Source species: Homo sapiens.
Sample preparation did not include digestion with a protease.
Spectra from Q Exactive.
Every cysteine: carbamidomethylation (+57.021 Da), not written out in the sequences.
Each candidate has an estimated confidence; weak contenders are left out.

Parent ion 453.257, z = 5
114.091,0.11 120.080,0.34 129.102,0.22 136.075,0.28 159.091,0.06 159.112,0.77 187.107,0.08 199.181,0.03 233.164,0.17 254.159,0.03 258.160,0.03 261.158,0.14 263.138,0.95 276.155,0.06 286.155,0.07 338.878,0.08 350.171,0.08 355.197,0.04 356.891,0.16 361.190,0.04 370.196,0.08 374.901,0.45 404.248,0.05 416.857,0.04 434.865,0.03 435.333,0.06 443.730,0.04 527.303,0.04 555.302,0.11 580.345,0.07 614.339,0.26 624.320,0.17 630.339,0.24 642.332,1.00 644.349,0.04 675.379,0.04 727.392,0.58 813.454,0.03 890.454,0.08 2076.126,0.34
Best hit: SVFLIKGDKVWVYPPEKKE
Reliability: fairly high, 90%
Modified residues: none
Formula: C109H168N24O28
Monoisotopic mass: 2261.2460 Da
Share of listed intensity explained: 40%
Cleavages seen: 6 of 18
Species: Homo sapiens
Precursor neutral mass: 2261.249 Da
Order taken from the database: S1-V2, F3-V12, P15-E16, K18-E19
Fragment matches:
- y2, 276.155
- y3, 404.248
- y5, 630.339
- y6, 727.392
- y7, 890.454
- y17, 2076.126
- b2, 187.107
- y6-H2O(2+), 355.197
- a2, 159.112
- internal-PPEKK, 580.345
- immonium F, 120.080
- immonium Y, 136.075
- immonium W, 159.091